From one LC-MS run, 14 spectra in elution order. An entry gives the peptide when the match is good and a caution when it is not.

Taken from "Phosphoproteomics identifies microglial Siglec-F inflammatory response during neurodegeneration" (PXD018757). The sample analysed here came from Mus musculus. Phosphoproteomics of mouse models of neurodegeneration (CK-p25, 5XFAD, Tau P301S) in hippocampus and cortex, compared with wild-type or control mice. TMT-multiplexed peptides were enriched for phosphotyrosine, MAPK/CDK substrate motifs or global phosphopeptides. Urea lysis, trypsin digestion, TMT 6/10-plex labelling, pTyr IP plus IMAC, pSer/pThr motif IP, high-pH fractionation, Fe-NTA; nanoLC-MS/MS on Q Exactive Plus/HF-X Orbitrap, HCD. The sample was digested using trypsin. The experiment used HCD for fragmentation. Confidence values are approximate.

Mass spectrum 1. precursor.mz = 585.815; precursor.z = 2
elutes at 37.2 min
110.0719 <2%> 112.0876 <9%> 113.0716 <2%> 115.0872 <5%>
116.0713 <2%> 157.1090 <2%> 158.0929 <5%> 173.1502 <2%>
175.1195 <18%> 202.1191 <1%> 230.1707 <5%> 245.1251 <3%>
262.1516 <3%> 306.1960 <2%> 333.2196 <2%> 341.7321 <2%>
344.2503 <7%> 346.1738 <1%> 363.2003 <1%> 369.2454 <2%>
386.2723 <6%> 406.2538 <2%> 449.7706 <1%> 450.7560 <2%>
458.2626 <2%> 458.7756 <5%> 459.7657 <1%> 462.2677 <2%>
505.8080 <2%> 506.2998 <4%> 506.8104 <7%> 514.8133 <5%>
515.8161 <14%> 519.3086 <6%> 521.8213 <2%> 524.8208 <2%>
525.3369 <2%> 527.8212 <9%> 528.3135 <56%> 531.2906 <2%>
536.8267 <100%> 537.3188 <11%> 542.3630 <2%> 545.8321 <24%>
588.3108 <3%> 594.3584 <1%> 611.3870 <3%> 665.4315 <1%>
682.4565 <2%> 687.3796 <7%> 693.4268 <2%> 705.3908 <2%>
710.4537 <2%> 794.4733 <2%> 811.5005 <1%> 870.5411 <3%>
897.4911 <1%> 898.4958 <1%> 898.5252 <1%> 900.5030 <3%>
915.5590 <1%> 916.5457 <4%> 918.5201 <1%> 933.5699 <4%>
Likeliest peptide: (+229.16)-RVGS(+79.97)VTSR
How sure: almost certain
Other candidates: n/a
Annotated peaks:
y1	175.12
y2	262.15
y3	363.20
y4	462.27
b1	386.27
b3	542.36
y1-H2O	157.11
y1-NH3	158.09
y2-NH3	245.13
y3-NH3	346.17
y5-H3PO4	531.29
y6-H3PO4	588.31
y7-H3PO4	687.38
b3-NH3	525.34
b4-H3PO4	611.39
b4-H3PO4++	306.20
b5-H3PO4	710.45
b6-H3PO4	811.50
b6-H3PO4++	406.25
b7-H3PO4	898.53
b7-H3PO4++	449.77
precursor-H3PO4++	536.83
imm(R-NH3)	112.09
intact tag	230.17

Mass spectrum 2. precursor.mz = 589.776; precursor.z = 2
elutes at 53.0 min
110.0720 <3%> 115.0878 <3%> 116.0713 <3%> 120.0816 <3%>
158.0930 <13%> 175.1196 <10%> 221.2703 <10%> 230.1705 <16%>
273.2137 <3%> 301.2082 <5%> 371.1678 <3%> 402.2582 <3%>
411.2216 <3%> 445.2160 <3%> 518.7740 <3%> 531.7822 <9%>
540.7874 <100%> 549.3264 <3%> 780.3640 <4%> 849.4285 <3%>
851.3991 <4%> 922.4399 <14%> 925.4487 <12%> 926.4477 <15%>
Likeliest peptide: (+229.16)-ATFSGS(+79.97)SGR
How sure: about even
Other candidates: (+229.16)-ATFSGSS(+79.97)GR (about even); (+229.16)-ATFS(+79.97)GSSGR (less likely)
The fragments leave the site open.
Annotated peaks (best match):
y1	175.12
b1	301.21
b2	402.26
b3	549.33
y1-NH3	158.09
y5-H3PO4	445.22
y8-H3PO4	780.36
b7-H3PO4	849.43
a1	273.21
precursor-H3PO4++	540.79
imm(F)	120.08
intact tag	230.17

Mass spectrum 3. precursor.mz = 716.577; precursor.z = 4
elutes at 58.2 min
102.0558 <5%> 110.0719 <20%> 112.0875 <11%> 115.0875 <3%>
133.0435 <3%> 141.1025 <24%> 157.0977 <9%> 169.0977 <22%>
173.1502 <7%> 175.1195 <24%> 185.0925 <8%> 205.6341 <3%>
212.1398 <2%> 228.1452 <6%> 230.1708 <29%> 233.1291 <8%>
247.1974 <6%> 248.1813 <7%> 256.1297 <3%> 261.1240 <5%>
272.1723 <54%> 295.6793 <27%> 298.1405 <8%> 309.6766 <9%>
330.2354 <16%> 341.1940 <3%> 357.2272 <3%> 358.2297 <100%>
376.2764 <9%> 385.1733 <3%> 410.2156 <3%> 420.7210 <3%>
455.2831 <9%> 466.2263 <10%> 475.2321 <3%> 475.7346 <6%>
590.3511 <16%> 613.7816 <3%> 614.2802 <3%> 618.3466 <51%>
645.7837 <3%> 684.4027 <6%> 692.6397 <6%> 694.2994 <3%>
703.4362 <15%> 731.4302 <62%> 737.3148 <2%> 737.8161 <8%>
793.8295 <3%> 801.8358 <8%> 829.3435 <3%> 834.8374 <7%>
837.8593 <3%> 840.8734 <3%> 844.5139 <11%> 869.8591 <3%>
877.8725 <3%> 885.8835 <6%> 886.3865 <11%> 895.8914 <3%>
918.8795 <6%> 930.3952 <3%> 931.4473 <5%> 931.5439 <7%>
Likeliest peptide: (+229.16)-QPYLLSPAESC(+57.02)PM(+15.99)DHHRC(+57.02)S(+79.97)PR
How sure: almost certain
Other candidates: n/a
Annotated peaks:
y1	175.12
y2	272.17
b1	358.23
b2	455.28
b3	618.35
b4	731.43
b5	844.51
b6	931.54
y3-H3PO4	341.19
y7-H3PO4	931.45
y7-H3PO4++	466.23
y10-H3PO4++	645.78
a1	330.24
a3	590.35
a4	703.44
internal PA-CO	141.10
internal SP-CO	157.10
internal PA	169.10
internal SP	185.09
internal PY-CO	233.13
internal SPA	256.13
internal PY	261.12
internal PAE	298.14
internal SPAE	385.17
imm(E)	102.06
imm(H)	110.07
imm(R-NH3)	112.09
imm(C(cam))	133.04
intact tag	230.17

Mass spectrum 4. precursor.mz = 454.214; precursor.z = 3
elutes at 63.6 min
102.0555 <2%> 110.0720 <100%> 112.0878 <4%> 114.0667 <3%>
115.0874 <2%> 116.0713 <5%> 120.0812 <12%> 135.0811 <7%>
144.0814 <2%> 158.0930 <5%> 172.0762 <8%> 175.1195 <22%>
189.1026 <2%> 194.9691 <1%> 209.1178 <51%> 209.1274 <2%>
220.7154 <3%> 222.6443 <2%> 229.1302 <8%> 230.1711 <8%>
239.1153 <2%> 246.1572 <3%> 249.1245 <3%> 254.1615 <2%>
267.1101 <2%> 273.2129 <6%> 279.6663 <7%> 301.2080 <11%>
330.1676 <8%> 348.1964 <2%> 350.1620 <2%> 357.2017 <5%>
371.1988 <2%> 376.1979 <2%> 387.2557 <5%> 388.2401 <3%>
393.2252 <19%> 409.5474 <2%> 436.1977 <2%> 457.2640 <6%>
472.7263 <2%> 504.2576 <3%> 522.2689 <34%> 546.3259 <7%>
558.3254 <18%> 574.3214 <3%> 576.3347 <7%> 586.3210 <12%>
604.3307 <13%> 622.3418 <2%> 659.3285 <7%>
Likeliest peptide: (+229.16)-ASS(+79.97)FHEFAR
How sure: highly likely
Other candidates: n/a
Annotated peaks:
y1	175.12
y2	246.16
y3	393.23
y4	522.27
y5	659.33
y5++	330.17
b1	301.21
b2	388.24
y1-NH3	158.09
y2-NH3	229.13
y3-NH3	376.20
y4-H2O	504.26
b3-H3PO4	457.26
b4-H3PO4	604.33
b5-H3PO4++	371.20
a1	273.21
internal HE-CO	239.12
internal HE	267.11
imm(E)	102.06
imm(H)	110.07
imm(R-NH3)	112.09
imm(F)	120.08
intact tag	230.17

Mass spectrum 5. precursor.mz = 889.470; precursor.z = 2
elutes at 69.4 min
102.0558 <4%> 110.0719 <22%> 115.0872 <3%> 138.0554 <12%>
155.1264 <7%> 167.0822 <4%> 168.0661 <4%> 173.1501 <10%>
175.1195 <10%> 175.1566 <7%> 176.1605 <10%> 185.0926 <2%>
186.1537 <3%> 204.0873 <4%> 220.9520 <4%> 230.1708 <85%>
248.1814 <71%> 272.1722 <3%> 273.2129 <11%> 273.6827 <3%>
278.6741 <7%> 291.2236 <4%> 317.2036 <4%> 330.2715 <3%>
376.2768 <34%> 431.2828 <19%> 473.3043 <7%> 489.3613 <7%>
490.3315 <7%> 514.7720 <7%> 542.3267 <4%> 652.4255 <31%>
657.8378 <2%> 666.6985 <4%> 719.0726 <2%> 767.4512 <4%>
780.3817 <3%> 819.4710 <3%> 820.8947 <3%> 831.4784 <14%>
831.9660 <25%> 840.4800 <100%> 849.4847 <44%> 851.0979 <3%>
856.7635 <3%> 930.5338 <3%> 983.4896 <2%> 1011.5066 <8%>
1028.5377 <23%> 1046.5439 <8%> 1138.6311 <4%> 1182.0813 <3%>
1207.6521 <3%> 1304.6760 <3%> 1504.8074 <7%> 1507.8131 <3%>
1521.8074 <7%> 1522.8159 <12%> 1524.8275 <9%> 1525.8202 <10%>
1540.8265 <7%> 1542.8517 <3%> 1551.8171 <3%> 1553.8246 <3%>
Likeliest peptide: (+229.16)-SRS(+79.97)NSGLDYIK(+229.16)
How sure: highly likely
Other candidates: (+229.16)-SRSNS(+79.97)GLDYIK(+229.16) (less likely)
The fragments leave the site open.
Annotated peaks (best match):
y1	376.28
y2	489.36
y3	652.43
y4	767.45
y8	1138.63
b1	317.20
b2	473.30
y9-H3PO4	1207.65
b3-H3PO4	542.33
b8-H3PO4	1028.54
b8-H3PO4++	514.77
b10-H3PO4	1304.68
precursor-H3PO4++	840.48
intact tag	230.17

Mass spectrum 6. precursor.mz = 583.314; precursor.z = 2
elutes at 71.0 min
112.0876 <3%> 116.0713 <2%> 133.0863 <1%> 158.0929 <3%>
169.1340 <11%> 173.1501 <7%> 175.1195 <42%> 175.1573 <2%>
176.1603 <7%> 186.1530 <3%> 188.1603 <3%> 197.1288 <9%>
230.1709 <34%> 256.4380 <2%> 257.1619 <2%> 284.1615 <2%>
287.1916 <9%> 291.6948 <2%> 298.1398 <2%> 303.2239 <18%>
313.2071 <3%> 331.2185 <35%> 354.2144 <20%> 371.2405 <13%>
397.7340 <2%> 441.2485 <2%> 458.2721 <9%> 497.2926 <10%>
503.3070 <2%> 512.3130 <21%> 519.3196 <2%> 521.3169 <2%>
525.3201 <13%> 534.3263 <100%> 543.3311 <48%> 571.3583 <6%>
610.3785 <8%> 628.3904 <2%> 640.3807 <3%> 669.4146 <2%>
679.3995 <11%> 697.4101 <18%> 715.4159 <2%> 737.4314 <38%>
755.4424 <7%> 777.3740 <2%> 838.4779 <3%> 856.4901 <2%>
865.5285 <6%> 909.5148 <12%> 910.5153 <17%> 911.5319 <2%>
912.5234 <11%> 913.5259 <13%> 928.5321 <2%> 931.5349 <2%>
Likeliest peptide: (+229.16)-TPS(+79.97)ISPVR
How sure: highly likely
Other candidates: n/a
Annotated peaks:
y1	175.12
y3	371.24
y4	458.27
y5	571.36
b1	331.22
y1-NH3	158.09
y2-NH3	257.16
y3-NH3	354.21
y4-NH3	441.25
y6-H3PO4	640.38
y7-H3PO4	737.43
b3-H3PO4	497.29
b4-H3PO4	610.38
b5-H3PO4	697.41
b5-H2O	777.37
a1	303.22
precursor-H3PO4++	534.33
internal PV-CO	169.13
internal PV	197.13
internal SPV	284.16
imm(R-NH3)	112.09
intact tag	230.17

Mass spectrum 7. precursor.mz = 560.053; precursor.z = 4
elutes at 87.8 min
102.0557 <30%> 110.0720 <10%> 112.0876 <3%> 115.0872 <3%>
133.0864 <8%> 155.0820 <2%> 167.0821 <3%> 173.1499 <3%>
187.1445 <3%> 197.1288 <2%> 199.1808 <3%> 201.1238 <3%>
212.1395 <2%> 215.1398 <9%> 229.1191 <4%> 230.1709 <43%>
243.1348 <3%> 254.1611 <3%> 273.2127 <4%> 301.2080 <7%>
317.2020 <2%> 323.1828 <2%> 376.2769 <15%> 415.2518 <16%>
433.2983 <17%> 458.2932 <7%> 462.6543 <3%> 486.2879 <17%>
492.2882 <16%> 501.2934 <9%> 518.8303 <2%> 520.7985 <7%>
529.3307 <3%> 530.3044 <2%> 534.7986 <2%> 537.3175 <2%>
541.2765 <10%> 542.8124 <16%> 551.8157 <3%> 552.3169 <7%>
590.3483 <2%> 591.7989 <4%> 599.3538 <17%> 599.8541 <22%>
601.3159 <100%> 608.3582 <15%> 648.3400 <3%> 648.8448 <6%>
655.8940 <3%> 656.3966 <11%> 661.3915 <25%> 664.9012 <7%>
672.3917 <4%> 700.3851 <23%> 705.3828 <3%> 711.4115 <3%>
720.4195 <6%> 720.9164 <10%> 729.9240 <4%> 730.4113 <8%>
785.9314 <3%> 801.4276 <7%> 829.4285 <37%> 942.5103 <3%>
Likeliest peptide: (+229.16)-ANADVEIITPRS(+79.97)PMGK(+229.16)
How sure: highly likely
Other candidates: (+229.16)-ANADVEIIT(+79.97)PRSPMGK(+229.16) (less likely)
The fragments leave the site open.
Annotated peaks (best match):
y1	376.28
y2	433.30
y4	661.39
y7++	541.28
y8++	591.80
y9++	648.34
b1	301.21
b2	415.25
b3	486.29
b4	601.32
b5	700.39
b6	829.43
b7	942.51
y5-H3PO4	730.41
y7-H3PO4++	492.29
y8-H3PO4++	542.81
y9-H3PO4++	599.35
y10-H3PO4++	655.89
y11-H3PO4++	720.42
a1	273.21
a3	458.29
a5	672.39
a6	801.43
internal IT-CO	187.14
internal IT-H2O	197.13
internal VE-CO	201.12
internal IT	215.14
internal VE	229.12
internal EI	243.13
internal PR	254.16
imm(E)	102.06
imm(R-NH3)	112.09
intact tag	230.17
y9-H3PO4++ M+1	599.85
y11-H3PO4++ M+1	720.92

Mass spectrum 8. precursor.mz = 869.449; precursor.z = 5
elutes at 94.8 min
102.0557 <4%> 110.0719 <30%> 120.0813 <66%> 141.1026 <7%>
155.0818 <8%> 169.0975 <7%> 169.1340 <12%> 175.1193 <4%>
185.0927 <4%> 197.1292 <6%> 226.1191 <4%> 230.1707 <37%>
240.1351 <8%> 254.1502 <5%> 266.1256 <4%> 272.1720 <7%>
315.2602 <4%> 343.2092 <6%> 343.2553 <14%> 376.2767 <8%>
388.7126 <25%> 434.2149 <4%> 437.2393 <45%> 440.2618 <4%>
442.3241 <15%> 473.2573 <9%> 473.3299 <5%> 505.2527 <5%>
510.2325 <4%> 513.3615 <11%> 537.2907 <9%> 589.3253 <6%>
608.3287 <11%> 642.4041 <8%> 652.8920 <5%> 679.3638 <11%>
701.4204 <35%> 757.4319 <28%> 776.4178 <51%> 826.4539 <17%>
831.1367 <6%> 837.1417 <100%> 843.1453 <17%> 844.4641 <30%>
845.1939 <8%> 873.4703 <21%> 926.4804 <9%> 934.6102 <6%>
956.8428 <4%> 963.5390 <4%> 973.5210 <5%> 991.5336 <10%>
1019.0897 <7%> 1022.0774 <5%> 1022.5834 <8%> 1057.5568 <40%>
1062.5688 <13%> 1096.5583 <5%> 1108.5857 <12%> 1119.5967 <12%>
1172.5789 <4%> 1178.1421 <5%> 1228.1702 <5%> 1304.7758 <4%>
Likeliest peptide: (+229.16)-LVAEDSFAGPVLQEK(+229.16)PSASS(+79.97)PQHSAVDPSPPAAGHAPR
How sure: about even
Other candidates: (+229.16)-LVAEDSFAGPVLQEK(+229.16)PSASSPQHS(+79.97)AVDPSPPAAGHAPR (less likely); (+229.16)-LVAEDSFAGPVLQEK(+229.16)PSAS(+79.97)SPQHSAVDPSPPAAGHAPR (less likely); (+229.16)-LVAEDSFAGPVLQEK(+229.16)PS(+79.97)ASSPQHSAVDPSPPAAGHAPR (less likely)
The fragments leave the site open.
Annotated peaks (best match):
y1	175.12
y2	272.17
y3	343.21
y5	537.29
y6	608.33
y7	679.36
y8	776.42
y8++	388.71
y9	873.47
y9++	437.24
y11	1057.56
y12	1172.58
b1	343.26
b2	442.32
b3	513.36
b4	642.40
b5	757.43
b6	844.46
b7	991.53
b8	1062.57
b9	1119.60
b15++	1022.08
b6-H2O	826.45
b7-H2O	973.52
a1	315.26
a7	963.54
internal PA-CO	141.10
internal GP	155.08
internal PA	169.10
internal PV-CO	169.13
internal PS	185.09
internal PV	197.13
internal PQ	226.12
internal PAA	240.14
internal GPV	254.15
internal QH	266.13
internal PAAGH	434.21
internal PAAGHA	505.25
imm(E)	102.06
imm(H)	110.07
imm(F)	120.08
intact tag	230.17
b15++ M+1	1022.58

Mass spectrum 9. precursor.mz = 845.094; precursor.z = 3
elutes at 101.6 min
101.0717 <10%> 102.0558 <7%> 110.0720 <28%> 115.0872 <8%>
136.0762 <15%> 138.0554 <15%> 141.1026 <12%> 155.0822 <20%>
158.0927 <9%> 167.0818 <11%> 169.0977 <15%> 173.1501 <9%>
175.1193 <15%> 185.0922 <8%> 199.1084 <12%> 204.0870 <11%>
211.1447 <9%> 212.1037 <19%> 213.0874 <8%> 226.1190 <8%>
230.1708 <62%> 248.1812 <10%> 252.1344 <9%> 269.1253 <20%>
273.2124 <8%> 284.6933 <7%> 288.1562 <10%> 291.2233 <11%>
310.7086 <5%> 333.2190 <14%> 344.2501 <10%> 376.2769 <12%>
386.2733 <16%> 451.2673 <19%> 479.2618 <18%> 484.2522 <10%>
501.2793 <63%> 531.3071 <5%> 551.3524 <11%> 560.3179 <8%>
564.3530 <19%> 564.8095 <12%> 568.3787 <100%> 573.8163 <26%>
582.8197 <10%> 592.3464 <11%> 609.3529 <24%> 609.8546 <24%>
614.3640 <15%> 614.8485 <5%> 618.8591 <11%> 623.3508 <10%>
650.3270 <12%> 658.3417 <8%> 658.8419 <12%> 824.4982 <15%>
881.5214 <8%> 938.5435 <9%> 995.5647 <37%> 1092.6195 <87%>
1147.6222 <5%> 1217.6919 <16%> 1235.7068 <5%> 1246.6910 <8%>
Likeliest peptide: (+229.16)-RLS(+79.97)PPGGS(+79.97)GSGVPGGGPLLPTAGR
How sure: about even
Other candidates: (+229.16)-RLS(+79.97)PPGGSGS(+79.97)GVPGGGPLLPTAGR (about even)
The fragments leave the site open.
Annotated peaks (best match):
y1	175.12
y5	501.28
y6	614.36
y8	824.50
y9	881.52
y10	938.54
y11	995.56
y12	1092.62
b1	386.27
y1-NH3	158.09
y5-NH3	484.25
b3-H3PO4	568.38
b3-H3PO4++	284.69
b4-H3PO4++	333.22
internal PGG	212.10
internal PPG	252.13
internal PGGG	269.13
internal PGGGPL	479.26
intact tag	230.17

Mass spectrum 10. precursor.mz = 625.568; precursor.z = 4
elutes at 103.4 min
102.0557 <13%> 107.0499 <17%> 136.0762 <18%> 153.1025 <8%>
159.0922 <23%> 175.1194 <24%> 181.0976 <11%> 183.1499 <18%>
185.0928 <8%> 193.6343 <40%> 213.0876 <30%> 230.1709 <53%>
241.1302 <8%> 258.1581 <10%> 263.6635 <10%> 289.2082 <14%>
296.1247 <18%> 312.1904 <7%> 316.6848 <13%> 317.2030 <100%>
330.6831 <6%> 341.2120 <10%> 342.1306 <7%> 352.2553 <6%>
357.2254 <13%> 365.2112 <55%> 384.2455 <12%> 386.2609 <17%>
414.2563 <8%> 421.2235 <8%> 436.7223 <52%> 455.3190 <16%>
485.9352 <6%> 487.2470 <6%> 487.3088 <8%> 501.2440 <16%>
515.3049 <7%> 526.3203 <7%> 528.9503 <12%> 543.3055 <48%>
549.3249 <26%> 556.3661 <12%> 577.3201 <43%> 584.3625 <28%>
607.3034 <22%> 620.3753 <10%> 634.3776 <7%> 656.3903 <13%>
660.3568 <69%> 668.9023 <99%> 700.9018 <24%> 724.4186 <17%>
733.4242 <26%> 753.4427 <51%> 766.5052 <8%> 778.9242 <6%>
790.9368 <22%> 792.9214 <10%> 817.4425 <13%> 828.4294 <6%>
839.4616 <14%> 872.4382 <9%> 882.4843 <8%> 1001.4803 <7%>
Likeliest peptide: (+229.16)-SPYT(+79.97)PDEPK(+229.16)EPIWVM(+15.99)R
How sure: almost certain
Other candidates: n/a
Annotated peaks:
y1	175.12
y3	421.22
y4	607.30
y6	817.44
y9++	700.90
b1	317.20
b2	414.26
b3	577.32
y2-CH4SO	258.16
y3-CH4SO	357.23
y4-CH4SO	543.31
y5-CH4SO	656.39
y6-CH4SO	753.44
y7-CH4SO	882.48
y9-CH4SO++	668.90
b4-H3PO4	660.36
b6-H3PO4	872.44
b7-H3PO4	1001.48
b10-H3PO4++	792.92
a1	289.21
a2	386.26
a3	549.32
internal PDE	342.13
internal EPK(+229.16)	584.36
imm(E)	102.06
imm(Y)	136.08
imm(W)	159.09
intact tag	230.17

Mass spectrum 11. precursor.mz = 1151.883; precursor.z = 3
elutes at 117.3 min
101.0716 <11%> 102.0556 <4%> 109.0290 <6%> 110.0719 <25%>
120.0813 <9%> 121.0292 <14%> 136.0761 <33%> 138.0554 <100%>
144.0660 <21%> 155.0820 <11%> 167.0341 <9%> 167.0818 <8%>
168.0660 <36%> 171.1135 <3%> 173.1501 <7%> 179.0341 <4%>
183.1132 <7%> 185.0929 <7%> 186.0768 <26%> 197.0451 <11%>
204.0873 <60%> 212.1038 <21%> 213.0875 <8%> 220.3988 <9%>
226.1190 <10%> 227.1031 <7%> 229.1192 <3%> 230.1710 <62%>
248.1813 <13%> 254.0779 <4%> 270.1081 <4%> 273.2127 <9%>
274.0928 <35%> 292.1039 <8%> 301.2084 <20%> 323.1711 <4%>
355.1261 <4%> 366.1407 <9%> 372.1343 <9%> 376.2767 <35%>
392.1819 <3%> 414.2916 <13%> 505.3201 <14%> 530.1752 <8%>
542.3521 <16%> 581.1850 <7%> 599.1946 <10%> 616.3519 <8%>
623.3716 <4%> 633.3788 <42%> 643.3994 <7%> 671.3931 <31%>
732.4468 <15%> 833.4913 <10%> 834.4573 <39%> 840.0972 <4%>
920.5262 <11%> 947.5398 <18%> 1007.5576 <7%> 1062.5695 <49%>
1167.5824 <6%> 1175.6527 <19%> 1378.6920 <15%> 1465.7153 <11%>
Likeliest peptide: (+229.16)-AIQEYIDLSS(+79.97)DTEDVSPNC(+57.02)SSTVQEK(+229.16)
How sure: less likely
Other candidates: (+229.16)-AIQEYIDLS(+79.97)SDTEDVSPNC(+57.02)SSTVQEK(+229.16) (less likely); (+229.16)-AIQEYIDLSSDT(+79.97)EDVSPNC(+57.02)SSTVQEK(+229.16) (less likely); (+229.16)-AIQEYIDLSSDTEDVS(+79.97)PNC(+57.02)SSTVQEK(+229.16) (less likely)
The fragments leave the site open.
Annotated peaks (best match):
y1	376.28
y2	505.32
y3	633.38
y4	732.45
y5	833.49
y6	920.53
y7	1007.56
y8	1167.58
y10	1378.69
y11	1465.72
b1	301.21
b2	414.29
b3	542.35
b4	671.39
b5	834.46
b6	947.54
b7	1062.57
b8	1175.65
y3-NH3	616.35
a1	273.21
a4	643.40
internal PNC(+57.02)	372.13
internal YID	392.18
imm(Q)	101.07
imm(E)	102.06
imm(Y)	136.08
intact tag	230.17

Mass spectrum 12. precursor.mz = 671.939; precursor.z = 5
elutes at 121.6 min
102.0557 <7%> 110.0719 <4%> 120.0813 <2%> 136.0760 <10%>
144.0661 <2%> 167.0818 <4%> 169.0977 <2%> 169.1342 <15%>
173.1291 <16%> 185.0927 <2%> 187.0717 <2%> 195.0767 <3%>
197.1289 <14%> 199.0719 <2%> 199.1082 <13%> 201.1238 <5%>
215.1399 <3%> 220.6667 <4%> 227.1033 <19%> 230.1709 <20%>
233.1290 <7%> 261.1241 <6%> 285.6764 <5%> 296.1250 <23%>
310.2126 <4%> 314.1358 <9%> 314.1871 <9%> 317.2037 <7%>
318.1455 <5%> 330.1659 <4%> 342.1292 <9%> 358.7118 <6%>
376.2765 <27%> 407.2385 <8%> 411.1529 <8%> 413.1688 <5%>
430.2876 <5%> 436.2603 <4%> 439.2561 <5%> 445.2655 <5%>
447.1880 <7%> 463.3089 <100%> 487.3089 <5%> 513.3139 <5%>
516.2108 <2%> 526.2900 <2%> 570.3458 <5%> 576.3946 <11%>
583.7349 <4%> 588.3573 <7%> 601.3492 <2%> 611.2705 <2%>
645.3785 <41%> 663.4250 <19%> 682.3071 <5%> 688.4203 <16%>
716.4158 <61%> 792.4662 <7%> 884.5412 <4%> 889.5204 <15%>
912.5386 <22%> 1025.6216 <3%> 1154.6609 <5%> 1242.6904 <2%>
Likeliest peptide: (+229.16)-SLGTGAPVIES(+79.97)PYGESISPEDAPESISK(+229.16)
How sure: about even
Other candidates: (+229.16)-SLGTGAPVIESPYGESIS(+79.97)PEDAPESISK(+229.16) (less likely); (+229.16)-SLGTGAPVIESPYGES(+79.97)ISPEDAPESISK(+229.16) (less likely); (+229.16)-SLGTGAPVIESPY(+79.97)GESISPEDAPESISK(+229.16) (less likely)
The fragments leave the site open.
Annotated peaks (best match):
y1	376.28
y2	463.31
y3	576.39
y4	663.43
y5	792.47
y6	889.52
y6++	445.27
b1	317.20
b2	430.29
b3	487.31
b4	588.36
b5	645.38
b6	716.42
b8	912.54
b9	1025.62
b10	1154.66
y6-H2O++	436.26
b4-H2O	570.35
a6	688.42
a8	884.54
internal SP-H2O	167.08
internal AP	169.10
internal PV-CO	169.13
internal SI-CO	173.13
internal SP	185.09
internal GE	187.07
internal PV	197.13
internal PE-CO	199.11
internal SI	201.12
internal PE	227.10
internal PY-CO	233.13
internal PY	261.12
internal SPE-H2O	296.13
internal PVI	310.21
internal SPE	314.14
internal PYG	318.15
internal ESI	330.17
internal PED	342.13
internal PEDA	413.17
internal PVIE	439.26
internal PYGE	447.19
imm(E)	102.06
imm(Y)	136.08
intact tag	230.17

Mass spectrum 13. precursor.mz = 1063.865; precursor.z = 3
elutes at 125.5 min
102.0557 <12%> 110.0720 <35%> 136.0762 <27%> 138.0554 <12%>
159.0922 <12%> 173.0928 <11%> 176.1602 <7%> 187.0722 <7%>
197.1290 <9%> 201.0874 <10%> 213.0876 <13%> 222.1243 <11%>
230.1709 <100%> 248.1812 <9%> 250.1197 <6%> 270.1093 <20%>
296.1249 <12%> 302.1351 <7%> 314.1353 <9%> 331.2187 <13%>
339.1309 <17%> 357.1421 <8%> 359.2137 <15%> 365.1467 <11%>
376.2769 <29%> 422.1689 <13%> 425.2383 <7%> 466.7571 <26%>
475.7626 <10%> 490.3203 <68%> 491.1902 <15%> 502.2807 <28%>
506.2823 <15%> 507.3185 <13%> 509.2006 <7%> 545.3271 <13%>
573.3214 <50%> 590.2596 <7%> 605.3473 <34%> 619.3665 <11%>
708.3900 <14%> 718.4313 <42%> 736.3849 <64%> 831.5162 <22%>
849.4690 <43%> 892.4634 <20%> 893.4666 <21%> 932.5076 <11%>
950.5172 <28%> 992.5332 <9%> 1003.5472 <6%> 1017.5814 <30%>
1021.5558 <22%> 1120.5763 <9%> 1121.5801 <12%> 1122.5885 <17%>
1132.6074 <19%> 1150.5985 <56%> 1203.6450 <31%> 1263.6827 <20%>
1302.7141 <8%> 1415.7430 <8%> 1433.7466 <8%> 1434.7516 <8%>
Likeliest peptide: (+229.16)-TGNAYLTAELST(+79.97)PDGSVADGEILDNK(+229.16)
How sure: more likely than not
Other candidates: (+229.16)-TGNAYLTAELS(+79.97)TPDGSVADGEILDNK(+229.16) (less likely); (+229.16)-TGNAYLTAELSTPDGS(+79.97)VADGEILDNK(+229.16) (less likely)
The fragments leave the site open.
Annotated peaks (best match):
y1	376.28
y2	490.32
y3	605.35
y4	718.43
y5	831.52
y7	1017.58
y8	1132.61
y9	1203.65
y10	1302.71
b1	331.22
b3	502.28
b4	573.32
b5	736.38
b6	849.47
b7	950.52
b8	1021.56
b9	1150.60
b10	1263.68
b7-H2O	932.51
b8-H2O	1003.55
b12-H3PO4	1433.75
a4	545.33
a5	708.39
internal TA	173.09
internal AD	187.07
internal AE	201.09
internal PD	213.09
internal PDG	270.11
internal TAE	302.14
internal PDGS	357.14
imm(E)	102.06
imm(Y)	136.08
intact tag	230.17
b12-H3PO4 M+1	1434.75

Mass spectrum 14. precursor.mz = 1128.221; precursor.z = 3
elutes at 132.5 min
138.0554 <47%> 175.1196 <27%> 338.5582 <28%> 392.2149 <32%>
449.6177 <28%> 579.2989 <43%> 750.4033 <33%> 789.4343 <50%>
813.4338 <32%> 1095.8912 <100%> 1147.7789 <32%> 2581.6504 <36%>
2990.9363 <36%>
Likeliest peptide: (+229.16)-EGYPLPYEPPATDGS(+79.97)PGPTPVPAPGPGSGRR
How sure: about even
Other candidates: n/a
Annotated peaks:
y1	175.12
y8++	392.21
y16++	750.40
b3	579.30
b5	789.43
y18-H3PO4++	813.43